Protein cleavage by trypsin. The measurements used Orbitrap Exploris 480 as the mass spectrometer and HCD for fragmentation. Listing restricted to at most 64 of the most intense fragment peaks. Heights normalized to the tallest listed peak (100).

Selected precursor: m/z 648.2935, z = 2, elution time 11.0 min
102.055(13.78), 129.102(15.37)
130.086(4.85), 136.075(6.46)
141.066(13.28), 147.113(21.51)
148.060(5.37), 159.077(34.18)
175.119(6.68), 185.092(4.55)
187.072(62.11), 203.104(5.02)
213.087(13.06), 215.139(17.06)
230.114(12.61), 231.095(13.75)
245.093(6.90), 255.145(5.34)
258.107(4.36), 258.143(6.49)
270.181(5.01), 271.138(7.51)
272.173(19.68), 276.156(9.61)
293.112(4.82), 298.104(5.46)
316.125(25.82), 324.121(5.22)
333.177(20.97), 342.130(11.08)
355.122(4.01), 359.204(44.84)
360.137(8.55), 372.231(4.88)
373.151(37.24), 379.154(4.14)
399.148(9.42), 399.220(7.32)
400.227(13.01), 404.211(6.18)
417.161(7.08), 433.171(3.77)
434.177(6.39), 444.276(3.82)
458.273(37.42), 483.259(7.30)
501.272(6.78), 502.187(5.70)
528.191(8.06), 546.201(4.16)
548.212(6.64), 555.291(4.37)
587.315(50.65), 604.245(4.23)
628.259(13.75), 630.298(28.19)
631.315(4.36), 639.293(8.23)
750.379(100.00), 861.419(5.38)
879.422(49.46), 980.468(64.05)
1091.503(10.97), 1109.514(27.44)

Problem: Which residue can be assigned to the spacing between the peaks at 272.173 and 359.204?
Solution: The gap amounts to 87.031; the matching residue is serine (S) at residue mass 87.032.

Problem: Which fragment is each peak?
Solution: 175.119 [y1 +R]; 272.173 [y2 +P]; 359.204 [y3 +S]; 458.273 [y4 +V]; 587.315 [y5 +E]; 750.379 [y6 +Y]; 879.422 [y7 +E]; 980.468 [y8 +T]; 1109.514 [y9 +E]; 187.072 [b2 +GE]; 417.161 [b4 +ET]; 546.201 [b5 +E]; 255.145 [y2-17]; 861.419 [y7-18]; 1091.503 [y9-18]; 298.104 [b3-18]; 399.148 [b4-18]; 528.191 [b5-18]; 159.077 [a2]; 185.092 [internal-SP]; 293.112 [internal-EY]; 342.130 [internal-EET-18]; 360.137 [internal-EET]; 102.055 [immonium E]; 136.075 [immonium Y]

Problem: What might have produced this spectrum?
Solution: GEETEYEVSPR (prob. 0.99)

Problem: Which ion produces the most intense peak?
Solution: The peak at m/z 750.379 comes from y6, that is, the last 6 residues (YEVSPR), charge 1+.